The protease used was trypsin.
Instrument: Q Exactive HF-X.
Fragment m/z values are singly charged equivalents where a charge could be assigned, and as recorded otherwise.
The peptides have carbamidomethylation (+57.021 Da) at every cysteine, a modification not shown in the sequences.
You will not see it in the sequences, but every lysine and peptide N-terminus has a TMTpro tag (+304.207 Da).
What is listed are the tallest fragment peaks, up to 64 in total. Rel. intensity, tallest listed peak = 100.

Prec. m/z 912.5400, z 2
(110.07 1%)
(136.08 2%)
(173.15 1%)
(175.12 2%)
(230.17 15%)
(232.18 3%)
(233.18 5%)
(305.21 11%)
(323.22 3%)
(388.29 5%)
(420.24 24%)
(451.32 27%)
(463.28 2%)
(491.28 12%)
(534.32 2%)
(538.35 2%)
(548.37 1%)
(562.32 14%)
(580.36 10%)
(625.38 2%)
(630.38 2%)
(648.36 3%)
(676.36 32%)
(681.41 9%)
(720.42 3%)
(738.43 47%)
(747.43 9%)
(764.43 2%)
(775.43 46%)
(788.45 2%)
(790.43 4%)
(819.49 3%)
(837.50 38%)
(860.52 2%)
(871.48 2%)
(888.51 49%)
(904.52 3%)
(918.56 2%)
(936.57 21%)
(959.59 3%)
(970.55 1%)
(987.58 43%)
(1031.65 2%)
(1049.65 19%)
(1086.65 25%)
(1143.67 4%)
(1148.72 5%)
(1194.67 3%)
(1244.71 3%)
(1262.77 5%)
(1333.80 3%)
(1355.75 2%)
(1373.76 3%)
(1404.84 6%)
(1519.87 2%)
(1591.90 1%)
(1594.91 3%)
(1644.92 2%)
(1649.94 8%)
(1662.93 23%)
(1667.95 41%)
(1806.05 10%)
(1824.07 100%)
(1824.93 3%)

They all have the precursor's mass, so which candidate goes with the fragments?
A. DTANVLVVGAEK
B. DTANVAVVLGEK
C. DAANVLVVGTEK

C fits best. b and y ions with a match: 6 for A, 6 for B and 22 for C.

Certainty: 99%
Fragment matches: 305.21 [tag ion] | 420.24 [b1] | 451.32 [y1] | 463.28 [a2] | 491.28 [b2] | 534.32 [a3] | 562.32 [b3] | 580.36 [y2] | 648.36 [a4] | 676.36 [b4] | 681.41 [y3] | 720.42 [y4-H2O] | 738.43 [y4] | 747.43 [a5] | 775.43 [b5] | 819.49 [y5-H2O] | 837.50 [y5] | 860.52 [a6] | 871.48 [b6-NH3] | 888.51 [b6] | 918.56 [y6-H2O] | 936.57 [y6] | 959.59 [a7] | 970.55 [b7-NH3] | 987.58 [b7] | 1031.65 [y7-H2O] | 1049.65 [y7] | 1086.65 [b8] | 1143.67 [b9] | 1148.72 [y8] | 1244.71 [b10] | 1262.77 [y9] | 1333.80 [y10] | 1355.75 [b11-H2O] | 1373.76 [b11] | 1404.84 [y11] | 1824.07 [parent]